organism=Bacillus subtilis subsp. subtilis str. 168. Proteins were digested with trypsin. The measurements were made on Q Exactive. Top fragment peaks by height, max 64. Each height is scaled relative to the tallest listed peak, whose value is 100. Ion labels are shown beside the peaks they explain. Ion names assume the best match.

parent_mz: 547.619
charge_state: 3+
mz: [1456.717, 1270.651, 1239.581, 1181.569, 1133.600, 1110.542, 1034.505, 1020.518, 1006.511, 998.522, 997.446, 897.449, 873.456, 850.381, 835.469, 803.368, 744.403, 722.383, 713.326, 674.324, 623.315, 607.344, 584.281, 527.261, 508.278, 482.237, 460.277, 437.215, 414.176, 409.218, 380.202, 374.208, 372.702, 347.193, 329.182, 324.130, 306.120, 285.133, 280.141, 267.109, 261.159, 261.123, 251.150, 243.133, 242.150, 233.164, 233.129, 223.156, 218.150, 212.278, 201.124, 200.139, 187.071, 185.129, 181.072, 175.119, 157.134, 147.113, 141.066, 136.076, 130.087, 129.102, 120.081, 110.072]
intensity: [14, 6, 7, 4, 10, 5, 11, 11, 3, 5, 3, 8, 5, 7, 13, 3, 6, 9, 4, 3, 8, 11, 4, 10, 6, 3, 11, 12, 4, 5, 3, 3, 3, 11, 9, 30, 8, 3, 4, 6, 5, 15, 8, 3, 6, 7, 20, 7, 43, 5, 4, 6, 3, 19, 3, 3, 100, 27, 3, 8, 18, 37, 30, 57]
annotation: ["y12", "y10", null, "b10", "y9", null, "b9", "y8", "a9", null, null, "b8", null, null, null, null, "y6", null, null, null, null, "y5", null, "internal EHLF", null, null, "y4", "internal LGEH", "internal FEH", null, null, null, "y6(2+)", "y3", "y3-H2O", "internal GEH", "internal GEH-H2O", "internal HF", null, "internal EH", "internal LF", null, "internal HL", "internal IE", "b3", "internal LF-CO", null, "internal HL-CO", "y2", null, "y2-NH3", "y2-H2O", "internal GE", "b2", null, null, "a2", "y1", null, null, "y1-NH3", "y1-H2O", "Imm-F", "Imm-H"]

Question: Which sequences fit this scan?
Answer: ALGEHLFEHFIEAK
Posterior probability: 99%